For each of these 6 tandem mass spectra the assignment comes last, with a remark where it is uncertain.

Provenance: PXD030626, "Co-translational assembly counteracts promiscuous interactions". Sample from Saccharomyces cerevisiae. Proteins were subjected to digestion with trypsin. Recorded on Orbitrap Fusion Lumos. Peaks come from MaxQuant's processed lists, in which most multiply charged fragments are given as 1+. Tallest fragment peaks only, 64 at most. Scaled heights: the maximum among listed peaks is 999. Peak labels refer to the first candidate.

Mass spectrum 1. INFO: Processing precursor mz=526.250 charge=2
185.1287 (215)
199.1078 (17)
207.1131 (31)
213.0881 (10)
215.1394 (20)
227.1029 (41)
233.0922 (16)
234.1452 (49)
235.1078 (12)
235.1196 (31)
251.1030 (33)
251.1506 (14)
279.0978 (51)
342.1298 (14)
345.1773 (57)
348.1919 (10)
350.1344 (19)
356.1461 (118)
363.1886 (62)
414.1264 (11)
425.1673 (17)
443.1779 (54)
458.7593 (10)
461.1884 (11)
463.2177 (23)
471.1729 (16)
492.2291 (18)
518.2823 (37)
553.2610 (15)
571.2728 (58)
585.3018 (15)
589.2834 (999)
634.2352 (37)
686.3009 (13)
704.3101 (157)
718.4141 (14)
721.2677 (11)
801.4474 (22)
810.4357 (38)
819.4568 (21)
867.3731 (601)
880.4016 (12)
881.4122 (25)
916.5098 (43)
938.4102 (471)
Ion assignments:
589.2834	y5
867.3731	y7
938.4102	y8
185.1287	b2
704.3101	y6
356.1461	int. PEE
363.1886	y3
571.2728	y5-18
345.1773	y3-18
443.1779	int. PEES
279.0978	int. YD
234.1452	y2
227.1029	int. PE
251.1030	int. YD-28
207.1131	int. AY-28
463.2177	b4
350.1344	int. AYD
492.2291	y4
199.1078	int. PE-28
471.1729	int. DPEE
342.1298	int. DPE
686.3009	y6-18
235.1078	int. AY
213.0881	int. DP
348.1919	b3
Top hit: IAYDPEESK
Confidence in the match: very strong

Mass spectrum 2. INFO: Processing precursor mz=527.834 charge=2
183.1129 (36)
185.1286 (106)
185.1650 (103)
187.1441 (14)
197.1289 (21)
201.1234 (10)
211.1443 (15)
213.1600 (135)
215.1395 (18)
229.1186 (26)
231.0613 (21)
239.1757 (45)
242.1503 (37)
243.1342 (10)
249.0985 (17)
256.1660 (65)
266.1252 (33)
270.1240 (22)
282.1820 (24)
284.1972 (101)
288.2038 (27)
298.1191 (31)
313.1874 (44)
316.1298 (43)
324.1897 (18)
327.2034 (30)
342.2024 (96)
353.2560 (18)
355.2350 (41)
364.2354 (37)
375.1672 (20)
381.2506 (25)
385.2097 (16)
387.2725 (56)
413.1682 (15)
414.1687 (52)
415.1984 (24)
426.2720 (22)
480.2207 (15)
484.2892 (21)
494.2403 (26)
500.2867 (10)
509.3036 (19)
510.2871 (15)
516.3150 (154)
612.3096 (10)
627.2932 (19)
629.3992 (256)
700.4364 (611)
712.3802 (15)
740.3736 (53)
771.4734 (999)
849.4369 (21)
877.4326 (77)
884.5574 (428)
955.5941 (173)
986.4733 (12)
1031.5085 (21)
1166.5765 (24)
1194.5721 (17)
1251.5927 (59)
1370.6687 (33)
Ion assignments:
771.4734	y7
700.4364	y6
884.5574	y8
629.3992	y5
955.5941	y9
516.3150	y4
213.1600	int. VI
185.1286	int. AI
185.1650	int. VI-28
284.1972	b3
342.2024	int. LEV
256.1660	int. AIA
387.2725	y3
355.2350	b4
327.2034	int. AIAA
288.2038	y2
229.1186	int. EV
426.2720	b5
324.1897	int. LEV-18
215.1395	int. LE-28
385.2097	int. AALE
201.1234	int. EV-28
243.1342	int. LE
Top hit: VAIAALEVIR
Confidence in the match: very strong

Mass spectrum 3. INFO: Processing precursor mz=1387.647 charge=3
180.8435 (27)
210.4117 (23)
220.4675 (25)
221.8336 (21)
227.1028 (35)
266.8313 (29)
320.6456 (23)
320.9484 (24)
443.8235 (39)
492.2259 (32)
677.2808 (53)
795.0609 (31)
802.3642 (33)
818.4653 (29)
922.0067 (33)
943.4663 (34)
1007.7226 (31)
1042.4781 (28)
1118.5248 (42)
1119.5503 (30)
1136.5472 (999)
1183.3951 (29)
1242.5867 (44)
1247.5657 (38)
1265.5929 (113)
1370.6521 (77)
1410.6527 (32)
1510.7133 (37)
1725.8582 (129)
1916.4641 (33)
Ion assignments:
1136.5472	y10
1725.8582	b16
1265.5929	y11
1370.6521	b13
677.2808	int. PESSFE
1242.5867	b12
227.1028	int. PE
1042.4781	b10
Top hit: KAPEDIEGSDTVQIELPESSFESYMLEPPDLSYETSK
Confidence in the match: weak

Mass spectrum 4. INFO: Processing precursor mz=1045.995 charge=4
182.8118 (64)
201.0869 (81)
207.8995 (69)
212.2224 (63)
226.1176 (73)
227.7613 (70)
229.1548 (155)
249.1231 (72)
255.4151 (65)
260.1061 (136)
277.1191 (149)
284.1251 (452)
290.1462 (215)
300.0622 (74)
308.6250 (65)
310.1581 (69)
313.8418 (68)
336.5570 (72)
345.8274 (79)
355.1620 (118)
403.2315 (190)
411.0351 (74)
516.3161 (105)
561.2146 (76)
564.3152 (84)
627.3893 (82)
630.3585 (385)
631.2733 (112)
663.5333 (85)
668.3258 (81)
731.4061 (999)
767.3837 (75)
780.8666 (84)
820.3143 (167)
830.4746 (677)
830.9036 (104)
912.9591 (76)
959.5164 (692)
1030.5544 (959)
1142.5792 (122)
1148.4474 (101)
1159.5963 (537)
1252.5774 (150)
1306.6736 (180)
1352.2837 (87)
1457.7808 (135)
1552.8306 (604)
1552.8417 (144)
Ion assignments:
731.4061	y6
1030.5544	y9
959.5164	y8
830.4746	y7
1159.5963	y10
284.1251	int. PAD
630.3585	y5
290.1462	y2
403.2315	y3
1306.6736	y11
820.3143	b7
1252.5774	b23-17^2+
277.1191	int. FE
260.1061	b2
1142.5792	y10-17
355.1620	int. PADA
631.2733	int. PADAFE
516.3161	y4
1148.4474	b10
201.0869	int. EA
249.1231	int. FE-28
Top hit: MQSDTQEVNDITTLATLHYNGSTPADAFEAEVTNILDR
Confidence in the match: strong

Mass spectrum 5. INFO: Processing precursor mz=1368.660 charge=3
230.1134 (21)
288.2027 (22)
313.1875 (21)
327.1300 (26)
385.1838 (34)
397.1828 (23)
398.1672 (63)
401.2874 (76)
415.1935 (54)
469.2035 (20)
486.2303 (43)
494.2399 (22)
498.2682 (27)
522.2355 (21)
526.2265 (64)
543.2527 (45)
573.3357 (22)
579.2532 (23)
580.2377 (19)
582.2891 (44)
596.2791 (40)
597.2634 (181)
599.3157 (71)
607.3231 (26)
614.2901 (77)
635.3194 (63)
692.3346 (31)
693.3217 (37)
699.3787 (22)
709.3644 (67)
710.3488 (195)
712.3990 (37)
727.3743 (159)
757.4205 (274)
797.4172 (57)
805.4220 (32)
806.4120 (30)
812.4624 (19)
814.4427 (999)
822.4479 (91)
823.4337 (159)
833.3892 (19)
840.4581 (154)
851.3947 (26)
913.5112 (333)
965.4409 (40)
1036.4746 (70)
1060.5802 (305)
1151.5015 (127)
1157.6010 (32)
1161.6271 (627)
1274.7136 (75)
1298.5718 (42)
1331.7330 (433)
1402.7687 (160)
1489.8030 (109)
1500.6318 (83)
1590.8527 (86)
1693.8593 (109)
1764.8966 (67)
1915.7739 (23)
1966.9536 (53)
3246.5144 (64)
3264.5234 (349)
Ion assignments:
814.4427	y8
1161.6271	y11
1331.7330	y13
3264.5234	y32
913.5112	y9
1060.5802	y10
757.4205	y7
710.3488	b7-17
597.2634	b6-17
1402.7687	y14
823.4337	b8-17
727.3743	b7
840.4581	b8
1489.8030	y15
1693.8593	y17
822.4479	b8-18
1590.8527	y16
614.2901	b6
401.2874	y3
1274.7136	y12
709.3644	b7-18
1764.8966	y18
526.2265	b5-17
3246.5144	y32-18
398.1672	b4-17
635.3194	int. PGYGFL
797.4172	y8-17
415.1935	b4
1966.9536	y20
543.2527	b5
596.2791	b6-18
385.1838	int. NAQA
1157.6010	b11
327.1300	b3-17
397.1828	b4-18
573.3357	y5
699.3787	a7
288.2027	y2
313.1875	int. QAI
522.2355	int. PGYGF
230.1134	b2
812.4624	a8
Top hit: QTNAQAIIPGYGFLSENADFSDACTSAGITFVGPSGDIIR
Confidence in the match: strong

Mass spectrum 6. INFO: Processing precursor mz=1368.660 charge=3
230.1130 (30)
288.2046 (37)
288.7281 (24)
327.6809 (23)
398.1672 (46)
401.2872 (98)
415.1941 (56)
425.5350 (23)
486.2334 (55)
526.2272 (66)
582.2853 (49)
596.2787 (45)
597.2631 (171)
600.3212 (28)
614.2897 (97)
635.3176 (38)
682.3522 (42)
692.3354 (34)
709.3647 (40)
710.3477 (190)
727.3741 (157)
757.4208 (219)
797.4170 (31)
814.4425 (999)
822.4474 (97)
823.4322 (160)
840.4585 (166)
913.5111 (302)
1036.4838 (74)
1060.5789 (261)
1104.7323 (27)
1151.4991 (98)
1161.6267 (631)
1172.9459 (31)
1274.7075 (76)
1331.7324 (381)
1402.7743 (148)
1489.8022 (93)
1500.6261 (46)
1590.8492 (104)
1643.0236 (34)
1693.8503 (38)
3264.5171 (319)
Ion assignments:
814.4425	y8
1161.6267	y11
1331.7324	y13
3264.5171	y32
913.5111	y9
1060.5789	y10
757.4208	y7
710.3477	b7-17
597.2631	b6-17
840.4585	b8
823.4322	b8-17
727.3741	b7
1402.7743	y14
1590.8492	y16
401.2872	y3
614.2897	b6
822.4474	b8-18
1489.8022	y15
1274.7075	y12
526.2272	b5-17
415.1941	b4
398.1672	b4-17
596.2787	b6-18
709.3647	b7-18
1693.8503	y17
635.3176	int. PGYGFL
288.2046	y2
797.4170	y8-17
230.1130	b2
Top hit: QTNAQAIIPGYGFLSENADFSDACTSAGITFVGPSGDIIR
Confidence in the match: strong